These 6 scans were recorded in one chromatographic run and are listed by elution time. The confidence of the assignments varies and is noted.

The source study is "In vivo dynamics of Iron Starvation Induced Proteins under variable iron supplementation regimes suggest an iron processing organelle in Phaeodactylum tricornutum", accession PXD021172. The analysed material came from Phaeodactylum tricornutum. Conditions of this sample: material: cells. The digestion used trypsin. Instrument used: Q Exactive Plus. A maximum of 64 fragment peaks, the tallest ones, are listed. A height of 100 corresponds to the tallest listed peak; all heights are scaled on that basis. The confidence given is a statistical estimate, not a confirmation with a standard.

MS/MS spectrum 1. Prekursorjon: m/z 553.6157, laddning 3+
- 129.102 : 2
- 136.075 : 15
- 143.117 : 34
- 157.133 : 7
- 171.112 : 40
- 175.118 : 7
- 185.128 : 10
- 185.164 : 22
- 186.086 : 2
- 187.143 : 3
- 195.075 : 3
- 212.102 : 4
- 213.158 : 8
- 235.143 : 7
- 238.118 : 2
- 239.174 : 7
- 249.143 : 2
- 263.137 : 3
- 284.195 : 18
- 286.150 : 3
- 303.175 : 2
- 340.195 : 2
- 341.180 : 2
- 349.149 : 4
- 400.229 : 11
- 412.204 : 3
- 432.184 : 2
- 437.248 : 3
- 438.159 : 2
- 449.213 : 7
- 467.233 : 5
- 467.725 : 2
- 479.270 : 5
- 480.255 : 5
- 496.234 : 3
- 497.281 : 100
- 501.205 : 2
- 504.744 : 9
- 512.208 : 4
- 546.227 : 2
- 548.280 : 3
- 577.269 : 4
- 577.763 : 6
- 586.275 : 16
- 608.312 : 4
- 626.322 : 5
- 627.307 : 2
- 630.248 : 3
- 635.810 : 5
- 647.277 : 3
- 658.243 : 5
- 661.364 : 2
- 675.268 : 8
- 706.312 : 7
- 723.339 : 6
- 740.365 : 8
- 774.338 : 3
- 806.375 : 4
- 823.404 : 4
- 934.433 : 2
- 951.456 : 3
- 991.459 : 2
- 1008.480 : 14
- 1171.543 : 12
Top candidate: no peptide assigned

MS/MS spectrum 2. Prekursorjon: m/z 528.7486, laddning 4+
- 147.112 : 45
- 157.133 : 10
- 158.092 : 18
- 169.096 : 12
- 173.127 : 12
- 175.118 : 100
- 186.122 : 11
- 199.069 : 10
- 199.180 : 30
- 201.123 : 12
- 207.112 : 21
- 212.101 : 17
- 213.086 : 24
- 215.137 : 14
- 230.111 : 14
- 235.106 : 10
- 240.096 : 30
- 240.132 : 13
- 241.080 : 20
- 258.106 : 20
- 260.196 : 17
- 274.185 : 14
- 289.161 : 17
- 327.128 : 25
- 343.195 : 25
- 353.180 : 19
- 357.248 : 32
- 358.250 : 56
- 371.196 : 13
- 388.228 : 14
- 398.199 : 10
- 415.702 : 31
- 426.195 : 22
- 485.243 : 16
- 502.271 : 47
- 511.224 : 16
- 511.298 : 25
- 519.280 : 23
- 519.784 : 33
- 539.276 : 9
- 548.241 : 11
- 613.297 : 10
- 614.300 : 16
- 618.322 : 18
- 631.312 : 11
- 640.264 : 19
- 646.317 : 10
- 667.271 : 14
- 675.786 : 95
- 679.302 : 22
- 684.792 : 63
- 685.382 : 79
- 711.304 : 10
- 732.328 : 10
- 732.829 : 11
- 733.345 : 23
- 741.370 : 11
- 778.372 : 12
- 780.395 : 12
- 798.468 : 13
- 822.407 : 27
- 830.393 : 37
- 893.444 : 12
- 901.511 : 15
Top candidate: EERNEYERFDLENNVR 0.90
Bond coverage: 7 of 15
Protein's organism: Phaeodactylum tricornutum
Peak identities: [(158.09, "y1-NH3"), (175.12, "y1"), (241.08, "b2-H2O"), (274.19, "y2"), (388.23, "y3"), (485.24, "y4-NH3"), (502.27, "y4"), (511.22, "b4-H2O"), (548.24, "internal ERFD"), (613.30, "y5-H2O"), (631.31, "y5"), (640.26, "b5-H2O"), (646.32, "y10++"), (675.79, "b10-H2O++"), (684.79, "b10++"), (732.33, "b11-H2O++"), (732.83, "b11-H2O++ isotope")]

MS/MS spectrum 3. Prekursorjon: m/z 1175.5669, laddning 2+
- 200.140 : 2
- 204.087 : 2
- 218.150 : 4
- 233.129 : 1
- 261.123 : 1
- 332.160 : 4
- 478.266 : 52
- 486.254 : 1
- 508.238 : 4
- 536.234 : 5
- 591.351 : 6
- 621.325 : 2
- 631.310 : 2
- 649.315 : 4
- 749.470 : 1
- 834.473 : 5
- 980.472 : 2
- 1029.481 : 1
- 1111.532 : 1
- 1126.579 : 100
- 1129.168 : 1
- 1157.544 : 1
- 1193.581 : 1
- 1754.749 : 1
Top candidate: unknown

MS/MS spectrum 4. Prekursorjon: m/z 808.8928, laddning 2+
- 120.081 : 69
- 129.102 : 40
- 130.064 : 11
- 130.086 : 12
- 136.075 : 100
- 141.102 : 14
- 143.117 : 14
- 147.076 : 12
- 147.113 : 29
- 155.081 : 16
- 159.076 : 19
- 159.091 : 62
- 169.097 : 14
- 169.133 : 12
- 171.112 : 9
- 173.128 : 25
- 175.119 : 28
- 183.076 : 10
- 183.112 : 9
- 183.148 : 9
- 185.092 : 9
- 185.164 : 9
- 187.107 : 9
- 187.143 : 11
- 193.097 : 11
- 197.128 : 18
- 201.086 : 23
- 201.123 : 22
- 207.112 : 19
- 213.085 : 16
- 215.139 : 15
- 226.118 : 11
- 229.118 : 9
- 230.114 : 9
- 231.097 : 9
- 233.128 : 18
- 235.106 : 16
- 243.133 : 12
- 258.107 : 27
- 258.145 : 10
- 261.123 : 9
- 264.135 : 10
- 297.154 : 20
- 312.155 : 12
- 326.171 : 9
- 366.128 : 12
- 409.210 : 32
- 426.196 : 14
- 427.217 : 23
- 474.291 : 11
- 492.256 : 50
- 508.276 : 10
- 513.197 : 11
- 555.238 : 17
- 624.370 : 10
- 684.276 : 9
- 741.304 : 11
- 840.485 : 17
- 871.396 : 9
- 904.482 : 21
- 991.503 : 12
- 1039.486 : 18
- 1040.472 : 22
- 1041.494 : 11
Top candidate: FSYDLSPM[Oxidation]SVVVEK 0.70
Peak identities: [(120.08, "imm(F)"), (129.10, "y1-H2O"), (130.09, "y1-NH3"), (136.08, "imm(Y)"), (147.11, "y1"), (207.11, "a2"), (235.11, "b2"), (258.15, "y2-H2O"), (366.13, "internal SYD"), (474.29, "y4"), (513.20, "b4"), (840.49, "y8-CH4SO"), (904.48, "y8"), (991.50, "y9")]

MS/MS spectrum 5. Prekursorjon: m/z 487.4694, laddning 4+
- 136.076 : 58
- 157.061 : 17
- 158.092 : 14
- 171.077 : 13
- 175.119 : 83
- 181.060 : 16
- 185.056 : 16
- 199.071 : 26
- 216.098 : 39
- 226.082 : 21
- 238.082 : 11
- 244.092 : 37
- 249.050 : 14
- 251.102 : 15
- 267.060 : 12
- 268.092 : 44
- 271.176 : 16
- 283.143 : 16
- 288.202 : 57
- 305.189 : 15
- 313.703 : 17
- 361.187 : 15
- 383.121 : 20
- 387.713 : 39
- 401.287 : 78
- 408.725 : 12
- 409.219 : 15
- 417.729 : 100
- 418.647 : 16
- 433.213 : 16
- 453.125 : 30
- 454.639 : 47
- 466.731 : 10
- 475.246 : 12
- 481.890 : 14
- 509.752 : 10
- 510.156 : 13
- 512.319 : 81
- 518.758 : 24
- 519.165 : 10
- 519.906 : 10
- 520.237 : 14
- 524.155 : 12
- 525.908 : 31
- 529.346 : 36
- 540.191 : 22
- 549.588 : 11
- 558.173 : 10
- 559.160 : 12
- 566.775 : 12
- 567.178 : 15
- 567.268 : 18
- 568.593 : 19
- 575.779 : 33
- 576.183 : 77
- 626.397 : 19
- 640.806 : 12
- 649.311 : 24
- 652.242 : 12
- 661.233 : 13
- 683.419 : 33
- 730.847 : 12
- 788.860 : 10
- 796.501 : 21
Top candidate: unassigned

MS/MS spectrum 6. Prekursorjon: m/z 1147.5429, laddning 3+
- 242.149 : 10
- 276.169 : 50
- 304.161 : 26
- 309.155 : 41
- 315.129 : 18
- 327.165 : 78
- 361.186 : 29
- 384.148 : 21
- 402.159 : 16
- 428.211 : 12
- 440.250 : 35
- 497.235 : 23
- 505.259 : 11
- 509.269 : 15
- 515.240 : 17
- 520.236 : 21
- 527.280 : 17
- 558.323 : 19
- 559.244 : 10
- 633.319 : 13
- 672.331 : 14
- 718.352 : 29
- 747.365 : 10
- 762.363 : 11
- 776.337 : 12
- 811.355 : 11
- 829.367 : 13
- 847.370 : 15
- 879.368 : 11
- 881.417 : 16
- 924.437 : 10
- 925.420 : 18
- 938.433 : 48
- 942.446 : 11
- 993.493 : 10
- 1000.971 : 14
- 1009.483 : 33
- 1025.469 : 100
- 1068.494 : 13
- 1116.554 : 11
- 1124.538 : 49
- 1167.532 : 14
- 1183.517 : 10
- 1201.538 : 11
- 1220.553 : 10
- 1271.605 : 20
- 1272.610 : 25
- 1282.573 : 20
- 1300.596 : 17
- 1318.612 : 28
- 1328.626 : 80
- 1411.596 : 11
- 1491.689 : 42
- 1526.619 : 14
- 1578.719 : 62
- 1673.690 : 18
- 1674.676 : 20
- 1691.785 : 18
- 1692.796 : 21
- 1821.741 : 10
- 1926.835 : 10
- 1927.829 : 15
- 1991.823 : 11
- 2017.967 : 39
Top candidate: no reliable match